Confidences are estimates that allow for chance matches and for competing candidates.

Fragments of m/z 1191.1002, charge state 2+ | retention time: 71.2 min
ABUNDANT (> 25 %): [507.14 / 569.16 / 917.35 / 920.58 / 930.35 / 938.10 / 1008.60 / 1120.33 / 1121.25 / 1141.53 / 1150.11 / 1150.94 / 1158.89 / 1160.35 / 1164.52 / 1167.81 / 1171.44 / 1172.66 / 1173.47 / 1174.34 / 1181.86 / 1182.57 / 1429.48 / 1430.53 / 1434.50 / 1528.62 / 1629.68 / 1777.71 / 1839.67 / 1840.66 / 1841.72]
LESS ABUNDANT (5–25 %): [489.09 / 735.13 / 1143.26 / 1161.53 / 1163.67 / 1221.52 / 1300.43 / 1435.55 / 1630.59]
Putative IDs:
  QPQSTPLTVEEQIM(+15.99)TIYTGTK: fairly confident, 90%
Molecular formula: C103H169N25O37S
Calculated monoisotopic mass: 2380.1832 Da
Precursor error: +1.1 ppm
Share of listed intensity explained: 40%
Bond coverage: 8 of 20
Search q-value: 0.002
Fragment assignments: 1839.67 -> y16, 1840.66 -> y16 13C, 569.16 -> y5, 1429.48 -> y12, 920.58 -> y16++, 1430.53 -> y12 13C, 1181.86 -> parent-H2O++, 1629.68 -> y14, 1171.44 -> y10, 1528.62 -> y13, 930.35 -> y8, 1434.50 -> b13-NH3, 735.13 -> b7-NH3, 1435.55 -> b13-NH3 13C, 1630.59 -> y14 13C, 1300.43 -> y11

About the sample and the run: Digestion protease: trypsin. Fragmentation mode: CID. Fragment m/z values are accurate only to about 0.5.